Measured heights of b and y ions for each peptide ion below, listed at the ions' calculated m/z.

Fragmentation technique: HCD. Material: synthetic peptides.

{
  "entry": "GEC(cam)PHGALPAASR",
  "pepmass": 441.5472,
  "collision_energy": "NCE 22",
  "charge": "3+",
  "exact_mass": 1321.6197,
  "mz_array": [175.119,187.071,251.143,262.151,291.110,307.685,333.188,347.102,355.140,404.225,411.682,440.243,460.208,488.770,495.727,501.278,568.785,581.214,614.362,633.306,685.399,709.272,742.421,822.356,879.480,990.446],
  "intensity_array": [1,19,100,2,1,3,11,4,3,19,19,41,5,16,2,69,56,1,2,1,1,11,4,38,2,1],
  "assignment": ["y1","b2","y5++","y2","b5++","y6++","y3","b3","b7++","y4","b8++","y9++","b9++","y10++","b10++","y5","y11++","b5","y6","y12++","y7","b7","y8","b8","y9","b10"]
}

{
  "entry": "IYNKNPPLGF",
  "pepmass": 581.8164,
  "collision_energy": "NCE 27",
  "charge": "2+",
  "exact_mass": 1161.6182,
  "mz_array": [166.086,223.108,277.155,336.192,365.698,391.198,414.224,433.245,443.743,470.766,499.277,519.293,525.274,530.297,633.336,644.340,730.388,772.435,827.441,886.478,940.525,997.547,1049.542],
  "intensity_array": [20,27,27,2,4,7,6,12,1,2,2,6,8,100,30,17,9,17,6,85,13,8,32],
  "assignment": ["y1","y2","b2","y3","b6++","b3","b7++","y4","y8++","b8++","b9++","b4","y9++","y5","b5","y6","b6","y7","b7","y8","b8","b9","y9"]
}

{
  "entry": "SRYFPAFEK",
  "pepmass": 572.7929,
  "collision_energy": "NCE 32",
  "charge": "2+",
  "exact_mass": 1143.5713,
  "mz_array": [147.113,244.140,276.155,277.640,326.166,361.685,407.204,423.224,435.219,494.261,499.740,529.277,554.272,591.314,651.325,722.362,738.382,869.430,901.445,998.473],
  "intensity_array": [73,8,33,1,16,10,5,22,5,6,3,1,38,22,3,100,4,70,8,57],
  "assignment": ["y1","b2","y2","b4++","b5++","b6++","b3","y3","b7++","y4","b8++","y8++","b4","y5","b5","b6","y6","b7","y7","b8"]
}